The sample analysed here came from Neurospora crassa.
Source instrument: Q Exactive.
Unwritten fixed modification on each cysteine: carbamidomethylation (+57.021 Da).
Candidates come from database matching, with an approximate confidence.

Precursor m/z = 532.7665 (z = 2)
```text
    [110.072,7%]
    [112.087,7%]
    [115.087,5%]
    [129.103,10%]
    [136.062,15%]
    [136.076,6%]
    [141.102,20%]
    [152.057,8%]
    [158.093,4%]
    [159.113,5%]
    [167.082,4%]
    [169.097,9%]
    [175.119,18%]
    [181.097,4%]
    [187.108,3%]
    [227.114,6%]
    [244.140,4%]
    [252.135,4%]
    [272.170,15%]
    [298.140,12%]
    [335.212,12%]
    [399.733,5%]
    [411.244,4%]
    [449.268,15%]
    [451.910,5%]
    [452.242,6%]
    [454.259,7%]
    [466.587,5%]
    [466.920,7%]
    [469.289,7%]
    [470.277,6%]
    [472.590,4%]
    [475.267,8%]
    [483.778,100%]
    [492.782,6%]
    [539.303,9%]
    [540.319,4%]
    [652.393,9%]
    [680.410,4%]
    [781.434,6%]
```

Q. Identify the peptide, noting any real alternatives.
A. S(+79.97)VELQRPR
Posterior probability: 99%

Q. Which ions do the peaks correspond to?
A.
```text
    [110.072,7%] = n/a
    [112.087,7%] = imm R-NH3
    [115.087,5%] = n/a
    [129.103,10%] = n/a
    [136.062,15%] = n/a
    [136.076,6%] = n/a
    [141.102,20%] = n/a
    [152.057,8%] = n/a
    [158.093,4%] = y1-NH3
    [159.113,5%] = n/a
    [167.082,4%] = n/a
    [169.097,9%] = b2-H3PO4
    [175.119,18%] = y1
    [181.097,4%] = n/a
    [187.108,3%] = n/a
    [227.114,6%] = n/a
    [244.140,4%] = n/a
    [252.135,4%] = n/a
    [272.170,15%] = y2
    [298.140,12%] = b3-H3PO4
    [335.212,12%] = y5^2+
    [399.733,5%] = y6^2+
    [411.244,4%] = y3-NH3
    [449.268,15%] = y7^2+
    [451.910,5%] = n/a
    [452.242,6%] = n/a
    [454.259,7%] = n/a
    [466.587,5%] = n/a
    [466.920,7%] = n/a
    [469.289,7%] = n/a
    [470.277,6%] = n/a
    [472.590,4%] = n/a
    [475.267,8%] = n/a
    [483.778,100%] = precursor-H3PO4^2+
    [492.782,6%] = n/a
    [539.303,9%] = n/a
    [540.319,4%] = n/a
    [652.393,9%] = y5-NH3
    [680.410,4%] = n/a
    [781.434,6%] = y6-NH3
```

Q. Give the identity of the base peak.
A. m/z 483.778 represents precursor-H3PO4^2+, namely the whole peptide after loss of phosphoric acid.